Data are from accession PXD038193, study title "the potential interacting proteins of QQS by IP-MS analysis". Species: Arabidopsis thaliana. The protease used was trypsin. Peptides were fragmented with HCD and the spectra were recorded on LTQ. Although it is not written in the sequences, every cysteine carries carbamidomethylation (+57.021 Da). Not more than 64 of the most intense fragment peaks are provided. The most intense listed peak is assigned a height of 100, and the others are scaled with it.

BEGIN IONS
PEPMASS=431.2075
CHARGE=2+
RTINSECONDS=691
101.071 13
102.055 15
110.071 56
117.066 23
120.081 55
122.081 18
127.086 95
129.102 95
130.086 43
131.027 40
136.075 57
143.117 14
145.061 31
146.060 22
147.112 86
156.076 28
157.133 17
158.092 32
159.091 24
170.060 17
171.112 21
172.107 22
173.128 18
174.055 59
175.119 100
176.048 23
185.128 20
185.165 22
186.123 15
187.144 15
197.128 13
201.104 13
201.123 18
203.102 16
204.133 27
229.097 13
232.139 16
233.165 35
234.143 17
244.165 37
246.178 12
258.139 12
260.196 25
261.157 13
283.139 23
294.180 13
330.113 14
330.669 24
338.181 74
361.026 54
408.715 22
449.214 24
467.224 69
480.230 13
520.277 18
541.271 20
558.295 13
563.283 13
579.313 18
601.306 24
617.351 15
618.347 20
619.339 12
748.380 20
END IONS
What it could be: {"SGGPWETK": "90%"}
Theoretical neutral mass: 860.4028 Da
Precursor mass error: -2.8 ppm
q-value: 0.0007
Fragment assignments: 129.10 (y1-H2O), 147.11 (y1), 130.09 (y1-NH3), 145.06 (b2), 330.67 (y5^2), 159.09 (immonium W), 117.07 (a2), 102.06 (immonium E), 563.28 (y4)